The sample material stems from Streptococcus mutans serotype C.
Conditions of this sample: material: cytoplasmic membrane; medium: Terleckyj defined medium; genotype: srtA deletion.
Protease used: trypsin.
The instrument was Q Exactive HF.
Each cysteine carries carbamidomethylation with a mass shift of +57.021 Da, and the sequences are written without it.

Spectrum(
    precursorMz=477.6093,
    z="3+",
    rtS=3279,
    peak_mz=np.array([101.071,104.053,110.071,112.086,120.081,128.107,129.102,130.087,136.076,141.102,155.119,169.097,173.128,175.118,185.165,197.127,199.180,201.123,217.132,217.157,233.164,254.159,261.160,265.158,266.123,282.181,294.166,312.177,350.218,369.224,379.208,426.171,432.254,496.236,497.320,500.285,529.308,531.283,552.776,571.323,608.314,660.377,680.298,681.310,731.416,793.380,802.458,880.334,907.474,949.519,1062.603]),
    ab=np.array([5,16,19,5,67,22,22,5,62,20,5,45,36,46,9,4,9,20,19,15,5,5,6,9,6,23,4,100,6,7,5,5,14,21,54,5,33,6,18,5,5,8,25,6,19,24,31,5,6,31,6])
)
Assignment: VTPALFAAYPRPK
Confidence: 99%
Chemical formula: C69H107N17O16; Precursor mass error: -1.5 ppm; Matched intensity: 42%; Cleavages seen: 7 of 12; Protein match: Endonuclease III (nth, A0AAX1K389); Protein positions: 52-64; Species: Streptococcus mutans; Order taken from the database: V1-T2, P3-A4, P10-K13
Marked peaks:
- R-NH3 immonium, 112.09
- F immonium, 120.08
- y1-H2O, 129.10
- y1-NH3, 130.09
- Y immonium, 136.08
- a2, 173.13
- b2, 201.12
- int(PAL), 282.18
- y4, 497.32
- int(PALFA), 500.29
- int(PALFAA), 571.32
- y5, 660.38
- y6, 731.42
- y7, 802.46
- y8, 949.52
- y9, 1062.60